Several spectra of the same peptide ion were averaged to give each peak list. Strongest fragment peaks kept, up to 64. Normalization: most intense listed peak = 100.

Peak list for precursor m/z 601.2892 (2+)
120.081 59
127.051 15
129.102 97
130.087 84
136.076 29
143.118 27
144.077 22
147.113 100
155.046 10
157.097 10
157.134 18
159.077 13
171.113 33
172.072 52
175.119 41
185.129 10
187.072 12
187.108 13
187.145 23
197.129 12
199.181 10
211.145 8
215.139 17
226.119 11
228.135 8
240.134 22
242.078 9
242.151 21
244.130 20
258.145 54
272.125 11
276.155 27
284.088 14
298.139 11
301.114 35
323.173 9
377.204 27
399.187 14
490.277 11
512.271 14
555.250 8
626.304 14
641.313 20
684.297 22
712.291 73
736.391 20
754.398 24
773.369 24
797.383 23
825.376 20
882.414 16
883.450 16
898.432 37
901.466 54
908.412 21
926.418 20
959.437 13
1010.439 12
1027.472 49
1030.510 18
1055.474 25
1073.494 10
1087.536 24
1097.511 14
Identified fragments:
y1: 147.113
y2: 276.155
y3: 377.204
y5: 641.313
y6: 754.398
y7: 901.466
y8: 1030.510
y9: 1087.536
b2: 172.072
b3: 301.114
b6: 712.291
b7: 825.376
b8: 926.418
b9: 1055.474
y1-H2O: 129.102
y1-NH3: 130.087
y2-H2O: 258.145
y6-H2O: 736.391
y7-H2O: 883.450
b2-NH3: 155.046
b3-NH3: 284.088
b8-H2O: 908.412
a2: 144.077
a6: 684.297
a7: 797.383
a8: 898.432
a9: 1027.472
int(GE-CO): 159.077
int(GE): 187.072
int(IT-CO): 187.145
int(IT-H2O): 197.129
int(IT): 215.139
imm. F: 120.081
Sequences that fit:
#1 NGEFIEITEK + a sodium ion in place of a proton (+21.982 Da) (site open), near certain

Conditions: Material from Escherichia coli was analysed. Fragment ions were generated by HCD.